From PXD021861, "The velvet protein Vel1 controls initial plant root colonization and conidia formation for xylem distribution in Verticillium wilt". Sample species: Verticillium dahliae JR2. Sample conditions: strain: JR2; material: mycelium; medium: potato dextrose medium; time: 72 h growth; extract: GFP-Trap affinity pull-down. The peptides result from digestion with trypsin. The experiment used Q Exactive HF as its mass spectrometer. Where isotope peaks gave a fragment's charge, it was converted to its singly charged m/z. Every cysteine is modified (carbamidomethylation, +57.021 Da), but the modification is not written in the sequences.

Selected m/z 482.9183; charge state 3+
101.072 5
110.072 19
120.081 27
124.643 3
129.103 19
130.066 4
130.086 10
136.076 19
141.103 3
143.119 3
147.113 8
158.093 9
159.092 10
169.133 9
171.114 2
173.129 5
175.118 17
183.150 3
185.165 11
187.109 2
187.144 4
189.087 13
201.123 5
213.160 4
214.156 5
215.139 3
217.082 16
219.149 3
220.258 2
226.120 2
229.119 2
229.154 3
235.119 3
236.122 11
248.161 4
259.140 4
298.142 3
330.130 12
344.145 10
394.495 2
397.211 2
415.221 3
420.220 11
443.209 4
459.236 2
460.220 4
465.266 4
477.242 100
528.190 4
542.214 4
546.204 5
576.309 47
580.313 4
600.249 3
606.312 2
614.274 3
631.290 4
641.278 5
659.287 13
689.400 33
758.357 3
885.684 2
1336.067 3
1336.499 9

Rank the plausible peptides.
1. SEVDDIVLVGGSTR [99%]

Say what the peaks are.
- 175.118: y1 +R
- 420.220: y4 +GST
- 477.242: y5 +G
- 576.309: y6 +V
- 689.400: y7 +L
- 217.082: b2 +SE
- 546.204: b5 +VDD
- 659.287: b6 +I
- 758.357: b7 +V
- 158.093: y1-NH3
- 259.140: y2-NH3
- 298.142: b3-H2O
- 528.190: b5-H2O
- 641.278: b6-H2O
- 189.087: a2
- 631.290: a6
- 185.165: internal IV-CO
- 201.123: internal EV-CO
- 213.160: internal IV
- 229.119: internal EV
- 330.130: internal VDD
- 344.145: internal EVD